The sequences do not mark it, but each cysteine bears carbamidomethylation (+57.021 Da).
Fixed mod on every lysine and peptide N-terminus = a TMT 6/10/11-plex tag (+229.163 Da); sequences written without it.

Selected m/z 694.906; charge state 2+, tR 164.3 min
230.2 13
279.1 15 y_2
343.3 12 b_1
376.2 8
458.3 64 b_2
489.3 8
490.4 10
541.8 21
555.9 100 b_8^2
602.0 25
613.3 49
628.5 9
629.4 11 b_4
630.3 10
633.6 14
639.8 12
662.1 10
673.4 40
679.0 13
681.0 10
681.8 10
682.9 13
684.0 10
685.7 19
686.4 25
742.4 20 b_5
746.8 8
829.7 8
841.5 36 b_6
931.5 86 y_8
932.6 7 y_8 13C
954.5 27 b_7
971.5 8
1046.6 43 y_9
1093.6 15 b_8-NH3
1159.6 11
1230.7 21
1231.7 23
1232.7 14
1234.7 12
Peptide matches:
- IDGNLVIRPY	0.99
PTMs: only the fixed ones | Calculated mass: 1387.8026 Da | Backbone bonds with an ion: 7 of 9 | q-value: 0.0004 | Protein match: NADH-cytochrome b5 reductase 3 (Cyb5r3, P20070) | Species: Rattus norvegicus | Measured neutral mass: 1387.797 Da | Cleavage: one end was not made by the enzyme | Residues whose order the peaks leave open: G3-N4, P9-Y10

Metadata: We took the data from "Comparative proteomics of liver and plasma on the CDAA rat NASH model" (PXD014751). The analysed material came from Rattus norvegicus. Peptides were produced with trypsin as the protease. The fragmentation method was CID, and the measurements were made on Orbitrap Fusion Lumos. Fragment masses are of low resolution, good to about 0.5 m/z.